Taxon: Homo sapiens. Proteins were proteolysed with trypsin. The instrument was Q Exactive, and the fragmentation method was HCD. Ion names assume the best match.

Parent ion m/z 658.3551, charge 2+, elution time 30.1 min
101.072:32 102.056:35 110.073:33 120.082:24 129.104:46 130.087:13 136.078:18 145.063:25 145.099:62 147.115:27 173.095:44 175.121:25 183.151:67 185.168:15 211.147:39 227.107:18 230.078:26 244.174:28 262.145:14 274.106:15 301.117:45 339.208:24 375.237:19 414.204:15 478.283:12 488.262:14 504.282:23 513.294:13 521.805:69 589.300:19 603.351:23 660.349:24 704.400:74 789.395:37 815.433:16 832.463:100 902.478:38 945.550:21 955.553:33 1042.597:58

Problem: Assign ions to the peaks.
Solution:
y1 +R	175.121
y3 +SI	375.237
y4 +E	504.282
y5 +V	603.351
y6 +T	704.400
y7 +Q	832.463
y8 +I	945.550
y9 +P	1042.597
y9²⁺	521.805
b2 +SG	145.063
b3 +E	274.106
y7-NH3	815.433
y9-NH3²⁺	513.294
int. PIQ	339.208
imm(Q)	101.072
imm(E)	102.056

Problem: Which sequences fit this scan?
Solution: SGEPIQTVESIR, probability 99%